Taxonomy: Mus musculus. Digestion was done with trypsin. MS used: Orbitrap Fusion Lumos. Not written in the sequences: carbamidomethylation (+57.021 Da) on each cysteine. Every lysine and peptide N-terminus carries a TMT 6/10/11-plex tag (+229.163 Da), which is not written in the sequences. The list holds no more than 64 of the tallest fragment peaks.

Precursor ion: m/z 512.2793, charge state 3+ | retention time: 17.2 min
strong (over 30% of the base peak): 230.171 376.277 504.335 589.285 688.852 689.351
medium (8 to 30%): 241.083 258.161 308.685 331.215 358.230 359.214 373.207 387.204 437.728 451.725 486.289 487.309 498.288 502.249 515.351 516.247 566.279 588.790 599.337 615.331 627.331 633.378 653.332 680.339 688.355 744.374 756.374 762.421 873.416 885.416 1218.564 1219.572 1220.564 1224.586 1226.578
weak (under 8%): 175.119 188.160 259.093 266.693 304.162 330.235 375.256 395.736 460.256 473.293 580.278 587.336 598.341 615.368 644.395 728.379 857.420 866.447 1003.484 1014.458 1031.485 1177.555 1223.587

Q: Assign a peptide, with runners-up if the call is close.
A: EREEEEQK
Est. probability: 99%

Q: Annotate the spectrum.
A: 230.17 is whole tag, 258.16 is b2(2+), 331.22 is a1, 359.21 is b1, 376.28 is y1, 387.20 is b4(2+), 451.73 is b5(2+), 487.31 is y2-NH3, 498.29 is b2-NH3, 502.25 is y6-NH3(2+), 504.34 is y2, 516.25 is b6(2+), 580.28 is b7(2+), 615.37 is y3-H2O, 627.33 is b3-NH3, 633.38 is y3, 756.37 is b4-NH3, 762.42 is y4, 885.42 is b5-NH3, 1003.48 is y6-NH3, 1014.46 is b6-NH3, 1031.49 is b6